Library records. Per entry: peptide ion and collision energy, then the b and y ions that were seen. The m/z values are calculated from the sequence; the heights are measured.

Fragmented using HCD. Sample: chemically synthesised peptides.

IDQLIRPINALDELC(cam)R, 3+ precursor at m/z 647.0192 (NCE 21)
m=175.119 h=31 y(1); m=229.118 h=344 b(2); m=289.142 h=7 y(4)^2; m=335.150 h=70 y(2); m=346.655 h=29 y(5)^2;
m=357.177 h=499 b(3); m=370.227 h=84 b(6)^2; m=403.197 h=81 y(6)^2; m=418.753 h=27 b(7)^2; m=438.716 h=35 y(7)^2;
m=448.234 h=111 y(3); m=470.261 h=283 b(4); m=475.295 h=49 b(8)^2; m=495.737 h=41 y(8)^2; m=532.317 h=132 b(9)^2;
m=567.835 h=604 b(10)^2; m=577.276 h=165 y(4); m=583.345 h=120 b(5); m=600.806 h=160 y(10)^2; m=624.377 h=154 b(11)^2;
m=678.856 h=684 y(11)^2; m=681.891 h=61 b(12)^2; m=692.303 h=662 y(5); m=735.398 h=1000 y(12)^2; m=739.446 h=100 b(6);
m=746.412 h=49 b(13)^2; m=791.940 h=667 y(13)^2; m=802.954 h=14 b(14)^2; m=805.387 h=177 y(6); m=836.499 h=5 b(7);
m=855.970 h=525 y(14)^2; m=876.424 h=69 y(7); m=882.969 h=6 b(15)^2; m=913.483 h=483 y(15)^2; m=949.583 h=38 b(8);
m=990.467 h=45 y(8); m=1063.626 h=18 b(9); m=1103.551 h=3 y(9); m=1134.663 h=80 b(10); m=1200.604 h=26 y(10);
m=1247.747 h=8 b(11)

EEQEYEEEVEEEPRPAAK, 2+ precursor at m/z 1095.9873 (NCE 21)
m=259.092 h=60 b(2); m=386.240 h=212 y(4); m=387.151 h=92 b(3); m=516.194 h=135 b(4); m=542.341 h=61 y(5);
m=639.394 h=1000 y(6); m=679.257 h=87 b(5); m=768.436 h=380 y(7); m=808.300 h=132 b(6); m=838.394 h=108 y(14)^2;
m=897.479 h=386 y(8); m=902.915 h=123 y(15)^2; m=937.342 h=145 b(7); m=966.945 h=307 y(16)^2; m=1022.935 h=95 b(17)^2;
m=1026.521 h=471 y(9); m=1066.385 h=231 b(8); m=1125.590 h=322 y(10); m=1165.453 h=283 b(9); m=1254.632 h=249 y(11);
m=1294.496 h=138 b(10); m=1383.675 h=257 y(12); m=1423.538 h=176 b(11); m=1512.718 h=165 y(13); m=1552.581 h=313 b(12);
m=1675.781 h=117 y(14)

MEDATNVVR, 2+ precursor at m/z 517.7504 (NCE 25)
m=175.119 h=55 y(1); m=261.090 h=428 b(2); m=274.187 h=59 y(2); m=294.677 h=2 y(5)^2; m=373.256 h=34 y(3);
m=376.117 h=148 b(3); m=387.709 h=4 y(7)^2; m=447.154 h=44 b(4); m=452.230 h=14 y(8)^2; m=487.299 h=102 y(4);
m=548.202 h=11 b(5); m=588.346 h=212 y(5); m=659.383 h=201 y(6); m=662.245 h=4 b(6); m=761.313 h=13 b(7);
m=774.410 h=1000 y(7); m=860.382 h=6 b(8); m=903.453 h=336 y(8)

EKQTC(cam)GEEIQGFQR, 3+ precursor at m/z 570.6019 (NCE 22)
m=175.119 h=59 y(1); m=225.627 h=6 y(3)^2; m=254.137 h=14 y(4)^2; m=258.145 h=13 b(2); m=303.178 h=71 y(2);
m=318.167 h=165 y(5)^2; m=374.709 h=144 y(6)^2; m=386.203 h=25 b(3); m=417.177 h=39 b(7)^2; m=439.230 h=28 y(7)^2;
m=450.246 h=97 y(3); m=481.698 h=191 b(8)^2; m=487.251 h=30 b(4); m=503.751 h=4 y(8)^2; m=507.267 h=1000 y(4);
m=532.262 h=25 y(9)^2; m=538.240 h=139 b(9)^2; m=602.269 h=186 b(10)^2; m=612.277 h=51 y(10)^2; m=630.780 h=37 b(11)^2;
m=635.326 h=949 y(5); m=647.282 h=49 b(5); m=662.801 h=23 y(11)^2; m=704.303 h=22 b(6); m=726.830 h=22 y(12)^2;
m=748.410 h=149 y(6); m=768.343 h=17 b(13)^2; m=833.346 h=60 b(7); m=877.453 h=79 y(7); m=962.388 h=350 b(8);
m=1006.495 h=4 y(8); m=1063.517 h=17 y(9); m=1075.472 h=109 b(9); m=1203.531 h=3 b(10)

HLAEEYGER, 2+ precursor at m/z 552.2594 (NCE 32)
m=175.119 h=79 y(1); m=226.119 h=4 b(4)^2; m=251.150 h=609 b(2); m=322.187 h=40 b(3); m=361.183 h=23 y(3);
m=451.230 h=20 b(4); m=483.730 h=5 y(8)^2; m=524.246 h=98 y(4); m=580.273 h=28 b(5); m=653.289 h=87 y(5);
m=743.336 h=11 b(6); m=782.332 h=132 y(6); m=800.357 h=9 b(7); m=853.369 h=1000 y(7); m=929.400 h=12 b(8);
m=966.453 h=385 y(8)

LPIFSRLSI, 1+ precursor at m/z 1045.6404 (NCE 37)
m=211.144 h=554 b(2); m=324.228 h=154 b(3); m=471.297 h=209 b(4); m=575.351 h=88 y(5); m=714.430 h=329 b(6);
m=914.546 h=186 b(8); m=932.556 h=1000 y(8)

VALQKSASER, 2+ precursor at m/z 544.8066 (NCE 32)
m=171.113 h=551 b(2); m=175.119 h=318 y(1); m=284.197 h=194 b(3); m=339.182 h=59 y(6)^2; m=391.194 h=92 y(3);
m=403.212 h=156 y(7)^2; m=412.255 h=139 b(4); m=459.754 h=679 y(8)^2; m=462.231 h=186 y(4); m=495.272 h=678 y(9)^2;
m=549.263 h=976 y(5); m=677.358 h=1000 y(6); m=805.416 h=504 y(7); m=918.500 h=285 y(8); m=989.537 h=61 y(9)

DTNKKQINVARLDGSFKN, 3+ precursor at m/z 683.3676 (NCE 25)
m=133.061 h=233 y(1); m=217.082 h=40 b(2); m=230.114 h=10 b(4)^2; m=261.156 h=174 y(2); m=331.125 h=27 b(3);
m=408.224 h=26 y(3); m=414.732 h=14 b(7)^2; m=459.220 h=30 b(4); m=471.754 h=10 b(8)^2; m=504.267 h=11 y(9)^2;
m=521.288 h=16 b(9)^2; m=552.278 h=108 y(5); m=553.801 h=13 y(10)^2; m=587.315 h=86 b(5); m=610.823 h=26 y(11)^2;
m=634.857 h=39 b(11)^2; m=667.365 h=51 y(12)^2; m=691.399 h=39 b(12)^2; m=715.373 h=26 b(6); m=731.394 h=155 y(13)^2;
m=748.913 h=292 b(13)^2; m=777.423 h=41 b(14)^2; m=795.442 h=236 y(14)^2; m=820.939 h=207 b(15)^2; m=828.457 h=29 b(7);
m=859.489 h=53 y(15)^2; m=894.474 h=1000 b(16)^2; m=916.510 h=28 y(16)^2; m=958.521 h=297 b(17)^2

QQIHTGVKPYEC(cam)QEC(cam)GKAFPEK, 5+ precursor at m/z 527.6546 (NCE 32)
m=147.113 h=455 y(1); m=254.137 h=73 b(4)^2; m=257.124 h=65 b(2); m=276.155 h=85 y(2); m=304.661 h=625 b(5)^2;
m=373.208 h=956 y(3); m=451.869 h=67 y(11)^3; m=468.734 h=264 y(8)^2; m=507.267 h=495 b(4); m=520.277 h=254 y(4);
m=533.255 h=93 y(9)^2; m=591.314 h=152 y(5); m=597.285 h=141 y(10)^2; m=624.287 h=298 y(15)^3; m=639.286 h=83 b(16)^3;
m=641.333 h=90 b(11)^2; m=676.317 h=329 y(17)^3; m=677.300 h=217 y(11)^2; m=709.999 h=548 y(18)^3; m=741.821 h=88 y(12)^2;
m=764.405 h=94 b(7); m=776.430 h=188 y(7); m=823.353 h=109 y(13)^2; m=871.879 h=1000 y(14)^2; m=935.927 h=92 y(15)^2;
m=1065.503 h=114 y(9)

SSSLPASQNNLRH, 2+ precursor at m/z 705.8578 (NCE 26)
m=156.077 h=106 y(1); m=175.071 h=25 b(2); m=262.103 h=207 b(3); m=312.178 h=43 y(2); m=375.187 h=71 b(4);
m=425.262 h=18 y(3); m=434.723 h=19 y(7)^2; m=470.241 h=9 y(8)^2; m=472.240 h=12 b(5); m=518.768 h=966 y(9)^2;
m=539.305 h=19 y(4); m=543.277 h=13 b(6); m=575.310 h=119 y(10)^2; m=618.826 h=88 y(11)^2; m=628.323 h=9 b(12)^2;
m=630.309 h=7 b(7); m=653.348 h=55 y(5); m=662.342 h=20 y(12)^2; m=758.368 h=4 b(8); m=781.406 h=58 y(6);
m=868.438 h=107 y(7); m=939.476 h=80 y(8); m=986.454 h=3 b(10); m=1036.528 h=1000 y(9); m=1099.538 h=8 b(11);
m=1149.612 h=13 y(10); m=1236.644 h=8 y(11); m=1255.639 h=66 b(12)

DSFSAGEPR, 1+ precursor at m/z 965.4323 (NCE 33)
m=175.119 h=119 y(1); m=203.066 h=21 b(2); m=272.172 h=1000 y(2); m=350.135 h=39 b(3); m=401.214 h=15 y(3);
m=437.167 h=53 b(4); m=458.236 h=41 y(4); m=508.204 h=20 b(5); m=529.273 h=39 y(5); m=565.225 h=48 b(6);
m=616.305 h=36 y(6); m=694.268 h=32 b(7); m=763.373 h=28 y(7); m=850.405 h=720 y(8)